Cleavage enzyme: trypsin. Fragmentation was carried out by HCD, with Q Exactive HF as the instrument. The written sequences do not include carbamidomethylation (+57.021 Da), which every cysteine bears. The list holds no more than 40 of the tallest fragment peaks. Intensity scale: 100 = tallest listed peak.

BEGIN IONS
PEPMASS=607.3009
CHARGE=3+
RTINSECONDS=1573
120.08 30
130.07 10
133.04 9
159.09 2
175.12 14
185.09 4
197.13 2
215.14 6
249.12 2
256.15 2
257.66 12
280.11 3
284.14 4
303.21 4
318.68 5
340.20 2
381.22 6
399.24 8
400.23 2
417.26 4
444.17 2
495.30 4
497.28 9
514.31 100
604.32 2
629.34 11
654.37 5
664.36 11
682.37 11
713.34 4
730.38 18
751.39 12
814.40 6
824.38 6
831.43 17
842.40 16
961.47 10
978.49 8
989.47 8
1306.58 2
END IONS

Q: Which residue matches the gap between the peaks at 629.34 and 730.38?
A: They sit 101.04 apart, and that matches threonine (T) (residue mass 101.05).

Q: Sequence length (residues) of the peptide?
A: Number of residues: 14.

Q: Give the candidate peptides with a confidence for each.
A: ELRPWCFTTDPNKR
Match probability: 99%

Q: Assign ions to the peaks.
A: 120.08 -> imm(F); 133.04 -> imm(C(cam)); 159.09 -> imm(W); 175.12 -> y1; 215.14 -> a2; 249.12 -> internal FT; 256.15 -> internal PW-CO; 257.66 -> y4(2+); 284.14 -> internal PW; 303.21 -> y2; 340.20 -> internal PNK; 381.22 -> b3-H2O; 399.24 -> b3; 400.23 -> y3-NH3; 417.26 -> y3; 444.17 -> internal PWC; 497.28 -> y4-NH3; 514.31 -> y4; 629.34 -> y5; 654.37 -> a5; 664.36 -> b5-H2O; 682.37 -> b5; 730.38 -> y6; 814.40 -> y7-NH3; 824.38 -> b6-H2O; 831.43 -> y7; 842.40 -> b6; 961.47 -> y8-NH3; 978.49 -> y8; 989.47 -> b7

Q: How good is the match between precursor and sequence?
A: The expected m/z is 607.3018, making the error -1.5 ppm.

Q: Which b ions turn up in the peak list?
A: b3, b5, b6 and b7.

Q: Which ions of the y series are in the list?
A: y1, y2, y3, y4, y5, y6, y7 and y8.